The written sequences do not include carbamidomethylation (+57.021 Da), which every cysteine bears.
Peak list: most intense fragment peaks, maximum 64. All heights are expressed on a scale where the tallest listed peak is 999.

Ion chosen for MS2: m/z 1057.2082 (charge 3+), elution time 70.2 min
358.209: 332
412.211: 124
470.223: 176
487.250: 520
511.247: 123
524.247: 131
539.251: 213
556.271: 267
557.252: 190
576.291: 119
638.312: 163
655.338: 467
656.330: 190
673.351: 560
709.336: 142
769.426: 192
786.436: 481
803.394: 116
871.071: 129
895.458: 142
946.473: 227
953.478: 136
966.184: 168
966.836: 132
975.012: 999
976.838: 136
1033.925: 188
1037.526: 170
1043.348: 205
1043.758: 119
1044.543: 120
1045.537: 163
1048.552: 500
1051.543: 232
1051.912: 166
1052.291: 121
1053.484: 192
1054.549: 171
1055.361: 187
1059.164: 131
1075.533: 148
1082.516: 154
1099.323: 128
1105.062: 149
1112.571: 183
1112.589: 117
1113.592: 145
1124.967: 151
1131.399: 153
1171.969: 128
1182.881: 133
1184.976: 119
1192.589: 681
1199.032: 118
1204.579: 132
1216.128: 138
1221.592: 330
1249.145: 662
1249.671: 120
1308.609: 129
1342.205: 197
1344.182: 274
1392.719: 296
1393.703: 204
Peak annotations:
ion	m/z
y18^2	975.01
y19^2	1048.55
y20^2	1112.57
y21^2	1192.59
y22^2	1249.15
y24^2	1342.21
y25^2	1392.72
b5	487.25
b7	673.35
b8	786.44
b9	946.47
b11	1221.59
b5-NH3	470.22
b6-H2O	556.27
b6-NH3	557.25
b7-H2O	655.34
b7-NH3	656.33
b11-NH3	1204.58
parent-NH3^3	1051.54
Best candidate: ASNITSVLCQFPSQQIANILDSHAATLNR, 90%
Modified residues: only the fixed ones; Calculated monoisotopic mass: 3168.5986 Da; Precursor error: +1.3 ppm; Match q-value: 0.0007; Organism: Homo sapiens; Residues whose order the peaks leave open: A1-I4, S6-V7, P12-R29

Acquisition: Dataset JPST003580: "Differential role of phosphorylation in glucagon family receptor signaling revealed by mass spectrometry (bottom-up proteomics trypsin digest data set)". Material from Homo sapiens was analysed. Proteins were proteolysed with trypsin.